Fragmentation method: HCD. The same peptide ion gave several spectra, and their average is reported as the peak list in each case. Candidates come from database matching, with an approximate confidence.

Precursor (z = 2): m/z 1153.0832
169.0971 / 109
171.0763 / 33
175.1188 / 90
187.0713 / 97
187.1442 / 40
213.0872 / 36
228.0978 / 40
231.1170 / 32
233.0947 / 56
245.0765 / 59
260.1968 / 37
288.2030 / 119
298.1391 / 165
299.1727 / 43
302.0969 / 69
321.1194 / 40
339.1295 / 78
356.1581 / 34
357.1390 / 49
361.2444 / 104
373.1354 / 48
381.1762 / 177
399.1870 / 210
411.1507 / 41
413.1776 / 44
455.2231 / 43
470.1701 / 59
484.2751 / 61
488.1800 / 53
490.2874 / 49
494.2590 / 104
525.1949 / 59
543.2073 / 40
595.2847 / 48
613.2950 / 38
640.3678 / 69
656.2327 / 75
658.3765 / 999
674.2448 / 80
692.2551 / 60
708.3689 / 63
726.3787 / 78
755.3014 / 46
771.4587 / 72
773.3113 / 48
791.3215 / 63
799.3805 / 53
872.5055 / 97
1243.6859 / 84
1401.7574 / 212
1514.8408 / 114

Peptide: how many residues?
24 residues long.

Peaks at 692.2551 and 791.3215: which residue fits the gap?
The separation is 99.0664, consistent with valine (V) at residue mass 99.0684.

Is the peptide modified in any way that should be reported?
The answer is no.

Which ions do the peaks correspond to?
260.1968 y2 +IK; 361.2444 y3 +T; 490.2874 y4 +E; 658.3765 y6 +PA; 771.4587 y7 +I; 872.5055 y8 +T; 1243.6859 y13; 1401.7574 y15 +GT; 1514.8408 y16 +I; 187.0713 b2 +AD; 373.1354 b4 +EG; 692.2551 b7 +STM; 791.3215 b8 +V; 640.3678 y6-H2O; 543.2073 b6-H2O; 674.2448 b7-H2O; 773.3113 b8-H2O; 169.0971 PA internal; 231.1170 MV internal; 233.0947 TM internal; 245.0765 DE internal; 298.1391 PAE internal; 302.0969 DEG internal; 399.1870 PAET internal

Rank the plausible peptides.
  ADEGSTMVIGTGGGTVTIPAETIK, probability 0.99